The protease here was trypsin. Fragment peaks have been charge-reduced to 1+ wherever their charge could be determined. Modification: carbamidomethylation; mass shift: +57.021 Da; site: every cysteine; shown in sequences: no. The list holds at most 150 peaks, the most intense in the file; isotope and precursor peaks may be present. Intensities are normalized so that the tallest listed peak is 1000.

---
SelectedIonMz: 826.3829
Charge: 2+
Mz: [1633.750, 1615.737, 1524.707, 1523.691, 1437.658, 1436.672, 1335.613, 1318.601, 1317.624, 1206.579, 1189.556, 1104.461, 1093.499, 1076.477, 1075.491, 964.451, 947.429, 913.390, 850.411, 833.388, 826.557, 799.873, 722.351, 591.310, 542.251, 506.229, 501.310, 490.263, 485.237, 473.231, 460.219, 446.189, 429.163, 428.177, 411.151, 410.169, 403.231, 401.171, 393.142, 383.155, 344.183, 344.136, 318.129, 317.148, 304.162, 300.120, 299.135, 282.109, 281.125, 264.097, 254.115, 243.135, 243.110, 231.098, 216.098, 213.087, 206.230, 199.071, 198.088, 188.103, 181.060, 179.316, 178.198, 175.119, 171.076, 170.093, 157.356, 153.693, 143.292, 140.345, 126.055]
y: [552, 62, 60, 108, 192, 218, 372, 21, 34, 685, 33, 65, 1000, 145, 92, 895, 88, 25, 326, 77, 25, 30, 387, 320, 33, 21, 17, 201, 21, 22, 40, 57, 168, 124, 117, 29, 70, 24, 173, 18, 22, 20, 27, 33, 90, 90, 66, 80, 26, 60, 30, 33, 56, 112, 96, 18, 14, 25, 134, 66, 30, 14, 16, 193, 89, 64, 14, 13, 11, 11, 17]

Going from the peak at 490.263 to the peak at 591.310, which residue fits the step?
That is a gap of 101.047, so it matches threonine (T) (residue mass 101.048).

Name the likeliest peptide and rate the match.
QSTELENQMTSVER
Confidence: 99%

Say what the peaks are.
1093.499 = y9; 964.451 = y8; 1206.579 = y10; 722.351 = y6; 1335.613 = y11; 850.411 = y7; 591.310 = y5; 1436.672 = y12; 490.263 = y4; 175.119 = y1; 429.163 = b4-NH3; 1076.477 = y9-NH3; 198.088 = b2-H2O; 428.177 = b4-H2O; 231.098 = internal TE; 1523.691 = y13; 216.098 = b2; 1075.491 = y9-H2O; 300.120 = b3-NH3; 304.162 = y2; 947.429 = y8-NH3; 833.388 = y7-NH3; 403.231 = y3; 299.135 = b3-H2O; 188.103 = a2; 446.189 = b4; 243.110 = internal NQ; 1317.624 = y11-H2O; 243.135 = internal EL; 1189.556 = y10-NH3; 317.148 = b3; 542.251 = b5-NH3; 318.129 = internal STE; 199.071 = b2-NH3; 913.390 = b8-NH3; 344.183 = internal TEL; 1318.601 = y11-NH3; 485.237 = internal LENQ; 213.087 = internal TE-H2O

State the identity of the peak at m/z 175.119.
The signal at m/z 175.119 corresponds to y1, namely the last residue (R), charge 1+.

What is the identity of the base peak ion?
m/z 1093.499 = y9; the last 9 residues (ENQMTSVER), charge 1+.